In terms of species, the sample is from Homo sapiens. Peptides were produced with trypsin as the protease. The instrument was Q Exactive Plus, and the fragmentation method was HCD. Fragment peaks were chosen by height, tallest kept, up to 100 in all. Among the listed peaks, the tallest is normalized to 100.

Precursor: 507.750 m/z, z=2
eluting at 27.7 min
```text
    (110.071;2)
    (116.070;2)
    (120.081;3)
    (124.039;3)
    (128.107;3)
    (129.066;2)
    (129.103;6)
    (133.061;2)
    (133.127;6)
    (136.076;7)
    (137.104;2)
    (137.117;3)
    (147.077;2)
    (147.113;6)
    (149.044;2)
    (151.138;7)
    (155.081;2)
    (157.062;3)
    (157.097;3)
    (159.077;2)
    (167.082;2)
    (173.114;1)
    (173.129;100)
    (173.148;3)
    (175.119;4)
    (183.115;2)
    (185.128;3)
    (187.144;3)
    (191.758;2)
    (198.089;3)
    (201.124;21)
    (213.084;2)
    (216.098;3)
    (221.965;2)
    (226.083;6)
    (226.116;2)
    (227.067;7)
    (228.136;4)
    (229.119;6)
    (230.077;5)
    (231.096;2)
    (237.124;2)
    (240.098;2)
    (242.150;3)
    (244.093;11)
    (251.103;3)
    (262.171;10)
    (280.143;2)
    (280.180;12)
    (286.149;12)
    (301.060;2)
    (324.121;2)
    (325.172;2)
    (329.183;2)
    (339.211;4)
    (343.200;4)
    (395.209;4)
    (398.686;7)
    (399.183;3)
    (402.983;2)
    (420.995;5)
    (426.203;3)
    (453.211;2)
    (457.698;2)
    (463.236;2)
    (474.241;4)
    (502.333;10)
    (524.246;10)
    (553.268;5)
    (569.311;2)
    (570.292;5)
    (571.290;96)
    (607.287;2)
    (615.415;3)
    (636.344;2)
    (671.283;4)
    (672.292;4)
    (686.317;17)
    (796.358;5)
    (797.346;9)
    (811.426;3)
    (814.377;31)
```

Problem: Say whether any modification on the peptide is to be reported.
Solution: Yes, namely a heavy SILAC label on R9.

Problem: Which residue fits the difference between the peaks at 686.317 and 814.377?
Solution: The peaks are 128.060 apart, matching glutamine (Q) with residue mass 128.059.

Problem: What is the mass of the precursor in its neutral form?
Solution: Mass (neutral) 1013.485 Da, computed as (m/z − 1.00728) × 2.

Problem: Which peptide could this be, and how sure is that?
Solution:
  TVQDPMTGR[Label:13C(6)15N(4)]: confident, 99%

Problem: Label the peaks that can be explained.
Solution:
int TG 159.08
a2 173.13
b2-H2O 183.12
y1 185.13
b2 201.12
int QD-CO 216.10
int VQ 228.14
y2 242.15
int QD 244.09
y5^2 286.15
b3 329.18
y3 343.20
y7-H2O^2 398.69
y7-NH3^2 399.18
b4-H2O 426.20
y4 474.24
y5 571.29
y6 686.32
y7-H2O 796.36
y7-NH3 797.35
y7 814.38

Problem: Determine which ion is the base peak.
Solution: The m/z 173.129 peak is a2, meaning the first 2 residues (TV), charge 1+, minus CO.

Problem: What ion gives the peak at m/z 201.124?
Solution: m/z 201.124 is identified as b2, representing the first 2 residues (TV), charge 1+.